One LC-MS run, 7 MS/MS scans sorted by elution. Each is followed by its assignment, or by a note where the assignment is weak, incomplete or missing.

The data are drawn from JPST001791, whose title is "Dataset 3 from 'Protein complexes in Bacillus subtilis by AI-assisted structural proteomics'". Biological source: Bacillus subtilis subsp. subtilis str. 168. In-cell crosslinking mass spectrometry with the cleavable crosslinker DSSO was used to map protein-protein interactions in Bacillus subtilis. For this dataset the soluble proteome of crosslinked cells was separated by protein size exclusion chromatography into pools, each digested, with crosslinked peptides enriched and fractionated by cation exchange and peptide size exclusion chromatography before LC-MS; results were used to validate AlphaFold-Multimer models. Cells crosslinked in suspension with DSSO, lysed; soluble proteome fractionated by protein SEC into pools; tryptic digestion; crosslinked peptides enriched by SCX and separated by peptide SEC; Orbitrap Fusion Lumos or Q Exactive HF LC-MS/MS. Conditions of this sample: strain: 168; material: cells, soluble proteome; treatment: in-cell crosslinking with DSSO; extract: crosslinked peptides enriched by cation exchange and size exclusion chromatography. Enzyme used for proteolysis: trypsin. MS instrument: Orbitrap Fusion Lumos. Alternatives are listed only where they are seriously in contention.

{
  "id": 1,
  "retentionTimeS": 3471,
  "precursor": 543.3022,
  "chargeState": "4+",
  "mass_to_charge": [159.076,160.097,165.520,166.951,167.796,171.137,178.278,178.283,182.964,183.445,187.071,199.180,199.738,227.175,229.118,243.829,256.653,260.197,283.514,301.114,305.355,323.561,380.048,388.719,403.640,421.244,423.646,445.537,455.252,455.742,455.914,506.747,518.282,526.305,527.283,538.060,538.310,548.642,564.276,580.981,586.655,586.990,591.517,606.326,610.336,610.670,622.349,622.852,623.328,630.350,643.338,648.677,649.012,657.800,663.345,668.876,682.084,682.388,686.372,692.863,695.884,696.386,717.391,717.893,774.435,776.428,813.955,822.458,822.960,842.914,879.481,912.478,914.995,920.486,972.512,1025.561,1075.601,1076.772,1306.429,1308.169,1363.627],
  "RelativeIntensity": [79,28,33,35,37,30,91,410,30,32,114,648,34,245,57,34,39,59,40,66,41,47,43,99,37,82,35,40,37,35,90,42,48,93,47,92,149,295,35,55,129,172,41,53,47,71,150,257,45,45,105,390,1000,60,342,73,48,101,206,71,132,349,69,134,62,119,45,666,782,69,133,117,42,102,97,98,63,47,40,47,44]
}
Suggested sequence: IIDANPLASHILGLSHEEIK, 0.99
Error: +0.2 ppm | Source protein: Sporulation kinase E (kinE, O31661) | Protein positions: 415-434 | Protein's organism: Bacillus subtilis | Precursor neutral mass: 2169.180 Da
Fragment ions:
* 199.180 = a2
* 227.175 = b2
* 260.197 = y2
* 301.114 = internal DAN
* 518.282 = y4
* 527.283 = b5
* 548.642 = y15^3
* 586.655 = y16^3
* 586.990 = y16^3 13C
* 606.326 = b6-H2O
* 610.336 = y17^3
* 610.670 = y17^3 13C
* 648.677 = y18^3
* 686.372 = y19^3
* 717.391 = y13^2
* 822.458 = y15^2
* 822.960 = y15^2 13C
* 879.481 = y16^2
* 912.478 = y8
* 914.995 = y17^2
* 972.512 = y18^2
* 1025.561 = y9

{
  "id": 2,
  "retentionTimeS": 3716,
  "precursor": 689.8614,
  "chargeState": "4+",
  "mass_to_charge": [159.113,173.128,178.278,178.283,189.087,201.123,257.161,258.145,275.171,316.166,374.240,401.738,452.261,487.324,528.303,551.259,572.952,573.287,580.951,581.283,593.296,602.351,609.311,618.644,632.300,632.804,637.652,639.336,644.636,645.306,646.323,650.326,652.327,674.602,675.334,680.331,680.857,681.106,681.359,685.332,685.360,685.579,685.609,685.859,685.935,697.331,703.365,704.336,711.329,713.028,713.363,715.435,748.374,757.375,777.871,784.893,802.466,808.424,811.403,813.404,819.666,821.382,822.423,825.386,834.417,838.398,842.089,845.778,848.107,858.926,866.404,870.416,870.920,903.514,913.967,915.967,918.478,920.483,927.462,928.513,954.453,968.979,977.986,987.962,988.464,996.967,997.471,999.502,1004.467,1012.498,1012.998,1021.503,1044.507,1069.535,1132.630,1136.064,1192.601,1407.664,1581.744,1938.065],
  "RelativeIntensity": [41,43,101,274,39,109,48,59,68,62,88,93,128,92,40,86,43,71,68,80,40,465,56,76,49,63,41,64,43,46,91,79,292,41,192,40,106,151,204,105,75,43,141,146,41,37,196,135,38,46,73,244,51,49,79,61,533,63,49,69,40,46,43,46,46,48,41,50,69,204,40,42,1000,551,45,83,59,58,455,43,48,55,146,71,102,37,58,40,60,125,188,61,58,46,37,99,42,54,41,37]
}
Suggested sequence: VSFPEHPRLDVQYGDITSIDIVQK, 0.99
Error: -0.6 ppm | Source protein: NADH dehydrogenase-like protein YutJ (yutJ, O32117) | Protein positions: 61-84 | Protein's organism: Bacillus subtilis | Precursor neutral mass: 2755.416 Da
Fragment ions:
* 159.113 = a2
* 173.128 = internal SI-CO
* 189.087 = internal TS
* 201.123 = internal SI
* 257.161 = y2-H2O
* 258.145 = y2-NH3
* 275.171 = y2
* 316.166 = b3-H2O
* 374.240 = y3
* 401.738 = y7^2
* 452.261 = y8^2
* 487.324 = y4
* 580.951 = b15^3
* 581.283 = b10-NH3^2
* 602.351 = y5
* 618.644 = b16^3
* 639.336 = b11^2
* 652.327 = b17^3
* 685.360 = p-H2O^4
* 685.609 = p-NH3^4
* 685.859 = p-NH3^4 13C
* 697.331 = b6
* 703.365 = b12^2
* 715.435 = y6
* 757.375 = b20^3
* 784.893 = b13^2
* 802.466 = y7
* 808.424 = y21^3
* 813.404 = b14^2
* 870.920 = b15^2
* 903.514 = y8
* 927.462 = b16^2
* 968.979 = b17-H2O^2
* 977.986 = b17^2
* 1012.498 = b18-H2O^2
* 1012.998 = b18-NH3^2
* 1021.503 = b18^2
* 1069.535 = b19-NH3^2

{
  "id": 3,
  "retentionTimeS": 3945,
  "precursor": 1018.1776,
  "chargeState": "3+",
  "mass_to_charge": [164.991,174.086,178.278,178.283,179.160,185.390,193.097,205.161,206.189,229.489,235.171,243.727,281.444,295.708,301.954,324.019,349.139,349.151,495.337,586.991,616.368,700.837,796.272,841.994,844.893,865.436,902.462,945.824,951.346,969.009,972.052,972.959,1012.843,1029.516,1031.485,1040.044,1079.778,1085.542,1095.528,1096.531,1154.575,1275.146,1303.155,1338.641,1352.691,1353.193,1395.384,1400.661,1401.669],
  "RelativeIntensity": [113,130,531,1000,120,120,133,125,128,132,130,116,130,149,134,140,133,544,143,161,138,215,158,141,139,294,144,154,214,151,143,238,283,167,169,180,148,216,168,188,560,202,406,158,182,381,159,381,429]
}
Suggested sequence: GYQVGGAIHIIANNMIGFTTESAESRSTK, 0.60
Precursor neutral mass: 3051.511 Da
Fragment ions:
* 193.097 = a2
* 349.151 = b3
* 700.837 = y13^2
* 865.436 = y8
* 1085.542 = y20^2
* 1095.528 = y10
* 1096.531 = y10 13C
* 1303.155 = y25^2
* 1352.691 = y26^2
* 1353.193 = y26^2 13C
* 1400.661 = y13
* 1401.669 = y13 13C

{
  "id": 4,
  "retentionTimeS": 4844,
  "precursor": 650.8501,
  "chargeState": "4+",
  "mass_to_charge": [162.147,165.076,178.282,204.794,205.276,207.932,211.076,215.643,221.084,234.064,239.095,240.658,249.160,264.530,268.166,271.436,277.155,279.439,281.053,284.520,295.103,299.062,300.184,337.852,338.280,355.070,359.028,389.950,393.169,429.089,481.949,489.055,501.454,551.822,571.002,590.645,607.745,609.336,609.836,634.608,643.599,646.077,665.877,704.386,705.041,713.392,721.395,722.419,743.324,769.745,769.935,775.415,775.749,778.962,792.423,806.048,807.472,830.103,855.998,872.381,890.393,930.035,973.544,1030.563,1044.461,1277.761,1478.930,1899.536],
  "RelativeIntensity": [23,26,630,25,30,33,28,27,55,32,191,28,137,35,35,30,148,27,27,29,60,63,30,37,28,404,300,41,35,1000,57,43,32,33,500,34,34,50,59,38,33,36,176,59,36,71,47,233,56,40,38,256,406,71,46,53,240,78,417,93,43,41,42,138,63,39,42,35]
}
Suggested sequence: IYYTDSFPGIILDQLGFKRPEK, 0.99
Error: +1.0 ppm | Source protein: Probable siderophore-binding lipoprotein YfiY (yfiY, O31567) | Protein positions: 205-226 | Protein's organism: Bacillus subtilis | Precursor neutral mass: 2599.371 Da
Fragment ions:
* 249.160 = a2
* 268.166 = internal PGI
* 277.155 = b2
* 481.949 = y12^3
* 551.822 = y9^2
* 571.002 = y15^3
* 609.336 = y10^2
* 609.836 = y10^2 13C
* 665.877 = y11^2
* 722.419 = y12^2
* 743.324 = b6
* 775.415 = y20^3
* 775.749 = b20^3
* 778.962 = y13^2
* 807.472 = y14^2
* 855.998 = y15^2
* 872.381 = b7-H2O
* 890.393 = b7
* 1030.563 = y18^2
* 1044.461 = b9

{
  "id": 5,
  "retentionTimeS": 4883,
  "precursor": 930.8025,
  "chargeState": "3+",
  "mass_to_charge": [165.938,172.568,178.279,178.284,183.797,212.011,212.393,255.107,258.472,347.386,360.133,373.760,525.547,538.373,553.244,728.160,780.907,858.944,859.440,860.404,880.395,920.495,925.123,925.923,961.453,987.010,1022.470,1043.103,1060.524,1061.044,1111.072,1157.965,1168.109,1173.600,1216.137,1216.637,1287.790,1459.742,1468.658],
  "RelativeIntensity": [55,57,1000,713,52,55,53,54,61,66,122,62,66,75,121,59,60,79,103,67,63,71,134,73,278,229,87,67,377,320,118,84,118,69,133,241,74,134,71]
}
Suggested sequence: MGGNPLTFSGLTGVGDLIVTC[+71.0371]TSVHSR, 0.90
Source protein: Glycerol-3-phosphate dehydrogenase [NAD(P)+] (gpsA, P46919) | Protein positions: 230-256 | Protein's organism: Bacillus subtilis | Precursor neutral mass: 2789.386 Da
Fragment ions:
* 360.133 = b4
* 553.244 = b6-NH3
* 860.404 = y7
* 925.123 = p-NH3^3
* 961.453 = y8
* 987.010 = y19^2
* 1060.524 = y9
* 1111.072 = y21^2
* 1173.600 = y10
* 1216.137 = y23^2
* 1216.637 = y23^2 13C

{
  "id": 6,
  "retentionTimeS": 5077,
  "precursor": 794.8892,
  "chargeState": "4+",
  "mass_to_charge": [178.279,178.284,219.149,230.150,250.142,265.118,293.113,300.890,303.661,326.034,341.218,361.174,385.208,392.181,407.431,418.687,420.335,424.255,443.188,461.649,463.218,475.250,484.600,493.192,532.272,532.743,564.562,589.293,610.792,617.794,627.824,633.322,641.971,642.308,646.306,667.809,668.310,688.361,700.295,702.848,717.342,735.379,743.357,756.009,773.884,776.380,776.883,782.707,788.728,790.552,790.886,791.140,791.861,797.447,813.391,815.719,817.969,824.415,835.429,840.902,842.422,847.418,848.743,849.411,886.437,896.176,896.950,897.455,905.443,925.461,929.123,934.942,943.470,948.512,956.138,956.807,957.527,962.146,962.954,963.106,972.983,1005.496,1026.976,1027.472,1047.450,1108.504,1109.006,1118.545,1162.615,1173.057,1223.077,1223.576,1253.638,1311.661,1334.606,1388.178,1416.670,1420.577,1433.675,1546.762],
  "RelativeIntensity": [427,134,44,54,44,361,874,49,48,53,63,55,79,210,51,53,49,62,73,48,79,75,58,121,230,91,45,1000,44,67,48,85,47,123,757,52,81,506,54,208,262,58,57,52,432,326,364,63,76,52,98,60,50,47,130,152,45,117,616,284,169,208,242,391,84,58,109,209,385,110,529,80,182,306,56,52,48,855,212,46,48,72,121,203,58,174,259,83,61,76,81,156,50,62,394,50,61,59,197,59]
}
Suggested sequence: YEVAGLVTKYEGWEFLGAVLDDDRTC[+71.0371]R, 0.90
Source protein: Succinate dehydrogenase flavoprotein subunit (sdhA, P08065) | Protein positions: 146-172 | Protein's organism: Bacillus subtilis | Precursor neutral mass: 3175.528 Da
Fragment ions:
* 230.150 = internal TK
* 265.118 = a2
* 293.113 = b2
* 303.661 = y4^2
* 341.218 = internal VAGL
* 361.174 = y5^2
* 392.181 = b3
* 418.687 = y6^2
* 463.218 = b4
* 532.743 = y8^2
* 617.794 = y10^2
* 633.322 = b6
* 641.971 = y16^3
* 646.306 = y11^2
* 702.848 = y12^2
* 776.380 = y13^2
* 776.883 = y13^2 13C
* 813.391 = b14^2
* 815.719 = y20^3
* 840.902 = y14^2
* 848.743 = y21^3
* 886.437 = y22^3
* 905.443 = y23^3
* 929.123 = y24^3
* 943.470 = b16^2
* 962.146 = y25^3
* 1026.976 = y17^2
* 1027.472 = y17^2 13C
* 1047.450 = y8-NH3
* 1108.504 = y18^2
* 1109.006 = y18^2 13C
* 1223.077 = y20^2
* 1223.576 = y20^2 13C
* 1253.638 = b11

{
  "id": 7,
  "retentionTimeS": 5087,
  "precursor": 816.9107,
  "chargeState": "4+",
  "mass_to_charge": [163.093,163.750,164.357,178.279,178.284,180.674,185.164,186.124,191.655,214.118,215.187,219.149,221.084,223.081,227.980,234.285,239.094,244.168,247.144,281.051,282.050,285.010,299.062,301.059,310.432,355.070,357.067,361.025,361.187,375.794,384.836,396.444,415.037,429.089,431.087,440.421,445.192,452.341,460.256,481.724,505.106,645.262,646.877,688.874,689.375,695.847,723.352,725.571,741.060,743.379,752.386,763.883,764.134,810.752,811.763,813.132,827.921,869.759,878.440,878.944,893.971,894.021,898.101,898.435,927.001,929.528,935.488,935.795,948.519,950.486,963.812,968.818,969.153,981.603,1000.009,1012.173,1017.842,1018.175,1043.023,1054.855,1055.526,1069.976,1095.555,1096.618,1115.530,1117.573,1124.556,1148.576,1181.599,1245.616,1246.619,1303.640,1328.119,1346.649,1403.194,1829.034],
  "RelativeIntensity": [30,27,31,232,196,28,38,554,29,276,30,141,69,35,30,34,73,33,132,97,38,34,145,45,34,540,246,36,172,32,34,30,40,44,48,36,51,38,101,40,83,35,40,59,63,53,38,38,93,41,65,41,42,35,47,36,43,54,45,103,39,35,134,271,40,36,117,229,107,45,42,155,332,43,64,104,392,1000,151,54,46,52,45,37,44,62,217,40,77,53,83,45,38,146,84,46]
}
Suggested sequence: NVFVLSDEIYSELTYDRPHYSIATYLR, 0.90
Error: -0.1 ppm | Source protein: Probable N-acetyl-LL-diaminopimelate aminotransferase (dapX, P16524) | Protein positions: 194-220 | Protein's organism: Bacillus subtilis | Precursor neutral mass: 3263.614 Da
Fragment ions:
* 186.124 = a2
* 214.118 = b2
* 361.187 = b3
* 445.192 = internal LSDE
* 460.256 = b4
* 688.874 = y11^2
* 689.375 = y11^2 13C
* 827.921 = y13^2
* 878.440 = y14^2
* 898.101 = y22^3
* 898.435 = y22^3 13C
* 935.795 = y23^3
* 968.818 = y24^3
* 969.153 = y24^3 13C
* 1017.842 = y25^3
* 1018.175 = y25^3 13C
* 1043.023 = y17^2
* 1124.556 = y18^2
* 1245.616 = y20^2
* 1346.649 = y22^2
* 1403.194 = y23^2